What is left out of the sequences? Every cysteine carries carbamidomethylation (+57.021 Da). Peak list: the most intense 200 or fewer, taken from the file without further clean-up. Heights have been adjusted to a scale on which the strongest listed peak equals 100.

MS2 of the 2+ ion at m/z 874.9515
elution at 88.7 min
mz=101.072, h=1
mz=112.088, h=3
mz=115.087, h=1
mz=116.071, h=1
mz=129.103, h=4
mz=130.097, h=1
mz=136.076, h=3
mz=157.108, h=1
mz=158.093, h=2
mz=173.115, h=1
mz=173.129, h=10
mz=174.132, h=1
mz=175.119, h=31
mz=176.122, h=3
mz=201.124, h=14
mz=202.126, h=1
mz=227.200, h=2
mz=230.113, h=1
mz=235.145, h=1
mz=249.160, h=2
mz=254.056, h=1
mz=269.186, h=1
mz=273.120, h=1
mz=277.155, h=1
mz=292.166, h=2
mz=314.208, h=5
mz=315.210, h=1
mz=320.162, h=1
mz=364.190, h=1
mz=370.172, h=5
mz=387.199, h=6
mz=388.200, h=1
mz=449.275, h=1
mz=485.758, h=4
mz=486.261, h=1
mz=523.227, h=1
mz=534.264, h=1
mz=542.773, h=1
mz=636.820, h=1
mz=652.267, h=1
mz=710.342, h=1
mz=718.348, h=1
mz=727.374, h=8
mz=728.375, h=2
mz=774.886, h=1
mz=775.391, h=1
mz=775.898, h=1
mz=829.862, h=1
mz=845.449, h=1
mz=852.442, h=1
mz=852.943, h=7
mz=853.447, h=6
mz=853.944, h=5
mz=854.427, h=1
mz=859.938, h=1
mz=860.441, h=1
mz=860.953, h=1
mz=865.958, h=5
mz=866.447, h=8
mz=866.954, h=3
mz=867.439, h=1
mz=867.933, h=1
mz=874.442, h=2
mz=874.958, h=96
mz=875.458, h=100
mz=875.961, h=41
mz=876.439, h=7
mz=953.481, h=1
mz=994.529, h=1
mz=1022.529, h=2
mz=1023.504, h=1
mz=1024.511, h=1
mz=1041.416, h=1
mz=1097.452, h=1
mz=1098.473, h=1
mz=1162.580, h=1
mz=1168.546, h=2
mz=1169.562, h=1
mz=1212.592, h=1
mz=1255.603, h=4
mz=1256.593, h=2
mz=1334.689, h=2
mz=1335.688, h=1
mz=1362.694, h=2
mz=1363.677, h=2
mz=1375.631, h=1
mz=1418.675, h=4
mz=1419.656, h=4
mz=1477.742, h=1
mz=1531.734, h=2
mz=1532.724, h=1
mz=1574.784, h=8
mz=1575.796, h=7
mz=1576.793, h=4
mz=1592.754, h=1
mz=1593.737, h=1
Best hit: TVIYSTNSRPSGVPDR
Posterior probability: 0.99
Elemental formula: C74H121N23O26
Precursor error: +1.8 ppm
Bonds covered: 8 of 15
Protein match: Ig-like domain-containing protein (A0A8P0TBZ8)
Protein's organism: Canis lupus
Residues the ladder does not order: T1-V2, S5-T6, S8-R9, P10-V13, P14-D15
Explained peaks:
- 112.088: Imm-R-NH3
- 136.076: Imm-Y
- 157.108: y1-H2O
- 158.093: y1-NH3
- 173.129: a2
- 174.132: a2 13C
- 175.119: y1
- 176.122: y1 13C
- 201.124: b2
- 202.126: b2 13C
- 249.160: IY-CO internal
- 273.120: y2-NH3
- 277.155: IY internal
- 314.208: b3
- 315.210: b3 13C
- 364.190: IYS internal
- 370.172: y3-NH3
- 387.199: y3
- 388.200: y3 13C
- 485.758: y9++
- 486.261: y9++ 13C
- 534.264: y10-NH3++
- 542.773: y10++
- 636.820: y12++
- 710.342: y7-NH3
- 718.348: y13++
- 727.374: y7
- 728.375: y7 13C
- 774.886: y14++
- 775.391: y14++ 13C
- 775.898: y14++ 13C2
- 953.481: y9-NH3
- 994.529: a9
- 1022.529: b9
- 1255.603: y12-NH3
- 1362.694: b13
- 1418.675: y13-NH3
- 1574.784: b15
- 1575.796: b15 13C
- 1576.793: b15 13C2

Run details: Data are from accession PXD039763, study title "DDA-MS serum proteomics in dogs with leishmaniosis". Organism: Canis lupus familiaris. Conditions of this sample: material: serum; extract: SCX elution 100 mM NH4HCO3. The proteins underwent trypsin digestion. Instrument of acquisition: Q Exactive.